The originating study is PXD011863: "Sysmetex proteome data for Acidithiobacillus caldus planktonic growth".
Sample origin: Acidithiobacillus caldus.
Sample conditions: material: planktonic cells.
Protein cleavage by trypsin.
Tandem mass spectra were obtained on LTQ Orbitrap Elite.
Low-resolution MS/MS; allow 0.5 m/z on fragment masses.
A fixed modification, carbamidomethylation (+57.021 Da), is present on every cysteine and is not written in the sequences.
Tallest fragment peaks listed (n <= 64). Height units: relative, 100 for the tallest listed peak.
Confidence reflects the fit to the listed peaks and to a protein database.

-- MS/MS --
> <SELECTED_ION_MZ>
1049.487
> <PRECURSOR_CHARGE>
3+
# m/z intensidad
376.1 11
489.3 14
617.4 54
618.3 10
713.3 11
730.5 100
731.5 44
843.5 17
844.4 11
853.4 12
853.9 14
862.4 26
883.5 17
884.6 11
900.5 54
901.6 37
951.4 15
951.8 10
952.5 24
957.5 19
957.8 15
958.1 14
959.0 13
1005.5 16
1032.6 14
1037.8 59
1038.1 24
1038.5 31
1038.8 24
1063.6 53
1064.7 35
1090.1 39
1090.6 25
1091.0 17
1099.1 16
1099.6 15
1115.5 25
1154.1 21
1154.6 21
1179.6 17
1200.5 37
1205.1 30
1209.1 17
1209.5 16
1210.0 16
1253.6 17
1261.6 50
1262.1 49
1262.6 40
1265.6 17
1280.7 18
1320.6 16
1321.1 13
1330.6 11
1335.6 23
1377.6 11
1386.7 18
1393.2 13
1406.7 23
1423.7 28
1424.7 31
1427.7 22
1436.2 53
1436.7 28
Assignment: FESNFNTQATN(-nh3)RNTDGSTDYGILQINSR
Reliability: unlikely
Could also be: FESNFNTQATNRN(-nh3)TDGSTDYGILQINSR - unlikely
Same sequence; the site is what is uncertain.
Interpreted peaks, taking the likeliest candidate: 376.1 is y3, 489.3 is y4, 617.4 is y5, 618.3 is y5 13C, 730.5 is y6, 731.5 is y6 13C, 843.5 is y7, 844.4 is y7 13C, 853.4 is b15-H2O²⁺, 862.4 is b15²⁺, 883.5 is y8-NH3, 884.6 is y8-NH3 13C, 900.5 is y8, 901.6 is y8 13C, 957.5 is y26³⁺, 1063.6 is y9, 1064.7 is y9 13C, 1090.1 is y20²⁺, 1154.1 is y21²⁺, 1209.1 is b22²⁺, 1261.6 is y23²⁺, 1265.6 is b23²⁺, 1320.6 is b24-H2O²⁺, 1406.7 is y13-NH3, 1423.7 is y13, 1424.7 is y13 13C